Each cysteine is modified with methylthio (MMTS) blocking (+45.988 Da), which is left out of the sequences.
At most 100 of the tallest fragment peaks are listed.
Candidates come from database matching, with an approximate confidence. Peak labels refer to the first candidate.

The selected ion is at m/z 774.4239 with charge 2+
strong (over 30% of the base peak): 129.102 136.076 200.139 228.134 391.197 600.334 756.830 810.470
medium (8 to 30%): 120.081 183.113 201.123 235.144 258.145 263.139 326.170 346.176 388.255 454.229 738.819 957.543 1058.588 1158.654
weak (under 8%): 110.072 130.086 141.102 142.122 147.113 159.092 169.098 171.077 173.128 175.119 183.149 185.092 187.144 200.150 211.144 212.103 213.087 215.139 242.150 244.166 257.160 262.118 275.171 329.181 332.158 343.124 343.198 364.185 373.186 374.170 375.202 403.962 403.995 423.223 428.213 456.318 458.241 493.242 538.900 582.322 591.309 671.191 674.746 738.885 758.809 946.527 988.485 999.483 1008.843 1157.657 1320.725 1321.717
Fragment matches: 147.113 [y1], 275.171 [y2], 388.255 [y3], 600.334 [y5], 810.470 [y7], 957.543 [y8], 1058.588 [y9], 1157.657 [y10], 1320.725 [y11], 228.134 [b2], 391.197 [b3], 591.309 [b5], 129.102 [y1-H2O], 130.086 [y1-NH3], 257.160 [y2-H2O], 258.145 [y2-NH3], 582.322 [y5-H2O], 373.186 [b3-H2O], 374.170 [b3-NH3], 200.139 [a2], 173.128 [internal VT-CO], 183.113 [internal VT-H2O], 183.149 [internal PI-CO], 185.092 [internal PD-CO], 201.123 [internal VT], 211.144 [internal PI], 213.087 [internal PD], 235.144 [internal YV-CO], 242.150 [internal LQ], 263.139 [internal YV], 326.170 [internal IPD], 346.176 [internal TFP], 364.185 [internal YVT], 423.223 [internal PIPD], 454.229 [internal PDLQ], 120.081 [imm(F)], 136.076 [imm(Y)], 1158.654 [y10 13C], 1321.717 [y11 13C]
Candidates: {"NLYVTFPIPDLQK": 0.99}
Modified residues: none; Calculated mass: 1546.8395 Da; Explained intensity: 80%; Backbone bonds with an ion: 9 of 12; Protein match: Insulin-degrading enzyme (IDE, P14735); Species: Homo sapiens; Measured neutral mass: 1546.833 Da

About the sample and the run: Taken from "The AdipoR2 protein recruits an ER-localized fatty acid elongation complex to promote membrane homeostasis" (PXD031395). Species listed for the study: Caenorhabditis elegans and Homo sapiens. Experimental condition: strain: HEK293; material: cells; genotype: HA::AdipoR2 stable expression; extract: anti-HA immunoprecipitate; method: Q Exactive HF, HCD. Digestion was done with trypsin. The data were collected using HCD fragmentation.